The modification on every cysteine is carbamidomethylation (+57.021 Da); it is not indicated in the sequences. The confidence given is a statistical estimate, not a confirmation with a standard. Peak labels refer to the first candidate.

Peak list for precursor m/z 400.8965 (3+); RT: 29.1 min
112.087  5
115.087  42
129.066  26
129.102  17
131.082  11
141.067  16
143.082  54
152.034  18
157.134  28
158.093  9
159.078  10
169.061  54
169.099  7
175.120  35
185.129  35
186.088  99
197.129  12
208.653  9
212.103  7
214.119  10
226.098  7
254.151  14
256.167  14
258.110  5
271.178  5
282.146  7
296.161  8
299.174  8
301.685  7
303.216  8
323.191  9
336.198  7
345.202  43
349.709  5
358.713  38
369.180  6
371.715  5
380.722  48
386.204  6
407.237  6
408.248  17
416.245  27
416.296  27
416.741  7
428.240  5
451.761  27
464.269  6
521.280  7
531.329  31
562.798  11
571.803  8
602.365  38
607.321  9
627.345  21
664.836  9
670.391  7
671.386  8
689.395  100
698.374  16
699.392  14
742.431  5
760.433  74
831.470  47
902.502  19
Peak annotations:
175.120 → y1+
303.216 → y2+
416.296 → y3+
208.653 → y3++
531.329 → y4+
602.365 → y5+
301.685 → y5++
689.395 → y6+
345.202 → y6++
760.433 → y7+
380.722 → y7++
831.470 → y8+
416.245 → y8++
902.502 → y9+
451.761 → y9++
186.088 → b2+
299.174 → b3+
671.386 → y6-H2O+
336.198 → y6-H2O++
742.431 → y7-H2O+
371.715 → y7-H2O++
407.237 → y8-H2O++
169.061 → b2-NH3+
282.146 → b3-NH3+
158.093 → a2+
271.178 → a3+
115.087 → internal AA-CO
131.082 → internal AS-CO
141.067 → internal AS-H2O
143.082 → internal AA
157.134 → internal LA-CO
159.078 → internal AS
185.129 → internal LA
214.119 → internal AAA
256.167 → internal LAA
112.087 → R-NH3 immonium
Possible sequences:
1. GQLAAASADLKR, probability 99%
Chemical formula: C50H89N17O17; Calculated monoisotopic mass: 1199.6622 Da; Explained intensity: 75%; Backbone bonds with an ion: 10 of 11; Source protein: Collagen alpha-3(VI) chain isoform X2 (COL6A3, A0A6J0UD58); Location: 1963-1974; Protein's organism: Pogona vitticeps; Neutral mass: 1199.668 Da; Order not shown by the fragments: G1-Q2

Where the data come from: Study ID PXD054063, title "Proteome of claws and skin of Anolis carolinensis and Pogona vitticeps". The study's record names Anolis carolinensis and Pogona vitticeps. Sample conditions: material: back skin. The protease here was trypsin. Note that the data were acquired on Orbitrap Exploris 480 with HCD fragmentation.